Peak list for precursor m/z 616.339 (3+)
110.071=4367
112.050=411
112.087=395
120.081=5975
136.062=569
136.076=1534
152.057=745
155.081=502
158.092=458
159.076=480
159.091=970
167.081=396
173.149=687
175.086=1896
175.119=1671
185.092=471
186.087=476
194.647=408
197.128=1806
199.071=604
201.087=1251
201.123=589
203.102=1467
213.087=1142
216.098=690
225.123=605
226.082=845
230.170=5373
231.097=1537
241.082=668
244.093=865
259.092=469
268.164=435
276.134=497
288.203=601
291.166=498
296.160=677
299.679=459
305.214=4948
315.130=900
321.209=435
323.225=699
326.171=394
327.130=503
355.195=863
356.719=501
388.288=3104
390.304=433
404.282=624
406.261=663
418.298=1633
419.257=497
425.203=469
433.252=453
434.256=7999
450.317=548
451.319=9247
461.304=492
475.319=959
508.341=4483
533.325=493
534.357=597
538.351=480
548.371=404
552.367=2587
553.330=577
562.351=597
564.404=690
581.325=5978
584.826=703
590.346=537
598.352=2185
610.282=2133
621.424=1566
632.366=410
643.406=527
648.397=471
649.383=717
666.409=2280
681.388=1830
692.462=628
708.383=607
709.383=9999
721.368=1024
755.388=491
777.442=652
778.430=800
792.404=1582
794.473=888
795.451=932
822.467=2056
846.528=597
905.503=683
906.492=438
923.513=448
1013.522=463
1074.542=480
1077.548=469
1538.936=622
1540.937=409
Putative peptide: [+304.2071]-EFQLTEENTK[+304.2071]
Match confidence: 99%
Modifications: a TMTpro tag on the N-terminus and a TMTpro tag on K10
Theoretical neutral mass: 1845.9969 Da
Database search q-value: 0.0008
From protein: Poly(A) RNA polymerase, mitochondrial (MTPAP, Q9NVV4)
Protein positions: 196-205
Order not shown by the fragments: none
Identified fragments:
120.081 Imm-F
203.102 internal TE-CO
213.087 internal TE-H2O
216.098 internal NT
226.082 internal EN-H2O
231.097 internal TE
241.082 internal EE-H2O
244.093 internal EN
259.092 internal EE
276.134 internal FQ
305.214 cleaved tag
406.261 a1
434.256 b1
451.319 y1
534.357 y2-H2O
552.367 y2
553.330 a2
581.325 b2
648.397 y3-H2O
649.383 y3-NH3
666.409 y3
681.388 a3
709.383 b3
777.442 y4-H2O
778.430 y4-NH3
794.473 a4
795.451 y4
822.467 b4
905.503 b5-H2O
906.492 b5-NH3
923.513 b5

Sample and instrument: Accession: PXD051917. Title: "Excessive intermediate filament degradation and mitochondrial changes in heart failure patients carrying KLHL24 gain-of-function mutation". Sample origin: Homo sapiens. Digestion protease: trypsin. Instrument: Orbitrap Exploris 480, HCD.